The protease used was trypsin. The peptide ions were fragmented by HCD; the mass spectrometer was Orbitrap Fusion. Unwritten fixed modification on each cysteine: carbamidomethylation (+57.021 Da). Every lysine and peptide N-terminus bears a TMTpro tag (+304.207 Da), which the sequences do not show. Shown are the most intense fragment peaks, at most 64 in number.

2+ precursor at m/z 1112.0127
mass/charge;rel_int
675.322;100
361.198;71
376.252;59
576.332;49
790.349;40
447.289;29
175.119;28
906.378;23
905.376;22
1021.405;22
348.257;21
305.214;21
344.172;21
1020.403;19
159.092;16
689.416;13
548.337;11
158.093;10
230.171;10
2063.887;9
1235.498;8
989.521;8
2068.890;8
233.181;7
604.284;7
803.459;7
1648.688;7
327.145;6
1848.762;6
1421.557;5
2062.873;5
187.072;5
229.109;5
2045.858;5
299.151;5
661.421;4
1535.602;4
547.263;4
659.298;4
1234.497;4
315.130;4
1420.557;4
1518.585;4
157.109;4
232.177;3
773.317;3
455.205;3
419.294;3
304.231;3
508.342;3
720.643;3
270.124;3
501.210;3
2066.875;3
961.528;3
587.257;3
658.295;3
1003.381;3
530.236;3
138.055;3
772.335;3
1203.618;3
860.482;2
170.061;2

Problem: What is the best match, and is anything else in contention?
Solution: AAEINGEVDDDDAGGEWR
Assignment confidence: 0.99
Next best: none found

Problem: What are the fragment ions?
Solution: 175.12 y1, 361.20 y2, 547.26 y4, 604.28 y5, 675.32 y6, 790.35 y7, 905.38 y8, 1020.40 y9, 1234.50 y11, 1420.56 y13, 376.25 b1, 447.29 b2, 576.33 b3, 689.42 b4, 803.46 b5, 860.48 b6, 989.52 b7, 1203.62 b9, 157.11 y1-H2O, 158.09 y1-NH3, 344.17 y2-NH3, 530.24 y4-NH3, 587.26 y5-NH3, 658.30 y6-NH3, 772.34 y7-H2O, 773.32 y7-NH3, 1003.38 y9-NH3, 348.26 a1, 419.29 a2, 548.34 a3, 661.42 a4, 961.53 a7, 187.07 GE internal, 315.13 AGGE internal, 159.09 imm W, 305.21 whole tag, 906.38 y8 13C, 1021.41 y9 13C, 1421.56 y13 13C

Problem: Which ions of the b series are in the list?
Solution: b1, b2, b3, b4, b5, b6, b7 and b9.

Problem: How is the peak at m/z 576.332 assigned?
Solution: m/z 576.332 is identified as b3, representing the first 3 residues (AAE), charge 1+.

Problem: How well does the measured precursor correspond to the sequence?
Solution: Theoretical m/z = 1112.0097, thus error = +2.7 ppm.

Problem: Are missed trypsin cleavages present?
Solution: No site was missed.